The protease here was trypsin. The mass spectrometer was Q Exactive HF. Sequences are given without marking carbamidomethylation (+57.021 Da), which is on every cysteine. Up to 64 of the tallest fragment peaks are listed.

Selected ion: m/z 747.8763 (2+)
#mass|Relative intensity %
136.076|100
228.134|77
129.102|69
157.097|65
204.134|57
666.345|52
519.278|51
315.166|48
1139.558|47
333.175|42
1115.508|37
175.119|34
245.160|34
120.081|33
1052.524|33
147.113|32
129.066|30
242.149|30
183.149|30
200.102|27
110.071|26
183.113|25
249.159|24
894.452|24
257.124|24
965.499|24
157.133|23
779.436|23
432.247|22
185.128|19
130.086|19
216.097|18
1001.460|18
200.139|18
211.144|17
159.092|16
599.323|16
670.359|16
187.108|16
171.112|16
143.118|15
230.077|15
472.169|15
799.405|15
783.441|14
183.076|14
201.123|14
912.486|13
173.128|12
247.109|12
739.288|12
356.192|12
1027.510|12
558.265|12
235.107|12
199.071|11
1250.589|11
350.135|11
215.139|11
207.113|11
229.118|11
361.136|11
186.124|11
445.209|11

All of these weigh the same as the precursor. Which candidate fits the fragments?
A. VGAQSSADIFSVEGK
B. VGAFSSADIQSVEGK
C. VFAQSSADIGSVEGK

A - VGAQSSADIFSVEGK.

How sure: confident
Peak assignments: {"immonium F": 120.081, "int. GA": 129.066, "a2": 129.102, "y1-17": 130.086, "y1": 147.113, "b2": 157.097, "y2-18": 186.124, "y2-17": 187.108, "int. AQ": 200.102, "a3": 200.139, "int. DI-28": 201.123, "y2": 204.134, "int. FS-28": 207.113, "int. QS": 216.097, "b3": 228.134, "int. DI": 229.118, "int. FS": 235.107, "int. GAQ": 257.124, "y3-18": 315.166, "y3": 333.175, "b4": 356.192, "int. SSAD": 361.136, "y4": 432.247, "y5": 519.278, "y6": 666.345, "y7": 779.436, "y8": 894.452, "y9": 965.499, "y10": 1052.524, "y11": 1139.558, "y12-17": 1250.589}